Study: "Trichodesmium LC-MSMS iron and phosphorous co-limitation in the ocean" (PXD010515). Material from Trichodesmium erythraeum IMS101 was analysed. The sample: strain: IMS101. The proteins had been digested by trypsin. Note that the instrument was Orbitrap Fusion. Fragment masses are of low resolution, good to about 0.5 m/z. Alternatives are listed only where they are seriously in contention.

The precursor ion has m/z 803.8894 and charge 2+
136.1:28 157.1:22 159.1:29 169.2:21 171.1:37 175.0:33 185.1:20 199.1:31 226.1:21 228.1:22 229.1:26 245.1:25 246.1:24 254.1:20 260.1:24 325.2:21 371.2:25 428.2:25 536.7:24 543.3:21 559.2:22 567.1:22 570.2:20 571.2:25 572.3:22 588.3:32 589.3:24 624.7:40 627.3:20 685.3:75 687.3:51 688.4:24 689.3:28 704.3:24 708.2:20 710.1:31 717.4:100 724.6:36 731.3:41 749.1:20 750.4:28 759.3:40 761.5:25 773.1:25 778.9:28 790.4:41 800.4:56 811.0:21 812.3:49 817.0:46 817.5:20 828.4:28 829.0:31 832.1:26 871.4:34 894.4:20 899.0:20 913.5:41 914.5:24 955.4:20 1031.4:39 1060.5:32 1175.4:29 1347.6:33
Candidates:
1) VC[+57.0215]GDDFLLVC[+57.0215]PGVR [highly likely]
Mods: carbamidomethylation on C2 and carbamidomethylation on C10
Chemical formula: C69H111N19O21S2
Error: -0.1 ppm
Matched intensity: 24%
Backbone bonds with an ion: 9 of 13
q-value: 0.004
From protein: Orotidine 5'-phosphate decarboxylase (pyrF, Q119B9)
Protein's organism: Trichodesmium erythraeum
Observed mass: 1605.764 Da
Order not shown by the fragments: V1-C2, G3-D4, P11-V13
Fragment ions: y1 = 175.0, y4 = 428.2, y5 = 588.3, y6 = 687.3, y7 = 800.4, y8 = 913.5, y9 = 1060.5, y10 = 1175.4, y12 = 1347.6, b2 = 260.1, y1-H2O = 157.1, y5-H2O = 570.2, y5-NH3 = 571.2, y6 M+1 = 688.4, y8 M+1 = 914.5